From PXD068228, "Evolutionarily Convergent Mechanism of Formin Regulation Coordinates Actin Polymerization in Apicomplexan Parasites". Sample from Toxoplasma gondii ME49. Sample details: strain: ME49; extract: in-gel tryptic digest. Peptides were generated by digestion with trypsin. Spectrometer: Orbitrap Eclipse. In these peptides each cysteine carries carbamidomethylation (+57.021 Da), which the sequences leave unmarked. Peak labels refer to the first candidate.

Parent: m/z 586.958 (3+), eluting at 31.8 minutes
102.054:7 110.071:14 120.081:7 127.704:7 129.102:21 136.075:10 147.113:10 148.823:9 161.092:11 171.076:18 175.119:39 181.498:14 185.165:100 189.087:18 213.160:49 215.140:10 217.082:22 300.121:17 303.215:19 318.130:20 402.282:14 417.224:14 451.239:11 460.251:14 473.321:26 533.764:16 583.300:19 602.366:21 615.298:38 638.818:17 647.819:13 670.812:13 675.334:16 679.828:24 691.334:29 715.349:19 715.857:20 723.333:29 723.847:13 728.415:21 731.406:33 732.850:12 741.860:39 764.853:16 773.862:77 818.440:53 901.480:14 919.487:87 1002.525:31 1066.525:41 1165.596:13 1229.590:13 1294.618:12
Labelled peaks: 102.054 [imm E], 136.075 [imm Y], 161.092 [int TS-CO], 171.076 [int TS-H2O], 175.119 [y1], 185.165 [a2], 189.087 [int TS], 213.160 [b2], 215.140 [int LT], 217.082 [int SE], 300.121 [int TSE-H2O], 303.215 [y2], 318.130 [int TSE], 402.282 [y3], 451.239 [y8-H2O++], 460.251 [y8++], 473.321 [y4], 533.764 [y9++], 583.300 [y10-CH4SO++], 602.366 [y5], 615.298 [y10++], 647.819 [y11-CH4SO++], 670.812 [y11-H2O++], 675.334 [b6-H2O], 679.828 [y11++], 691.334 [y12-CH4SO++], 723.333 [y12++], 731.406 [y6], 741.860 [y13-CH4SO++], 764.853 [y13-H2O++], 773.862 [y13++], 818.440 [y7], 901.480 [y8-H2O], 919.487 [y8], 1002.525 [y9-CH4SO], 1066.525 [y9], 1165.596 [y10-CH4SO], 1229.590 [y10]
Interpretation: VLTSEYM(+15.99)TSEEAVKR 99%
Modifications: oxidation on M7
Formula: C74H123N19O28S
Bonds covered: 13 of 14
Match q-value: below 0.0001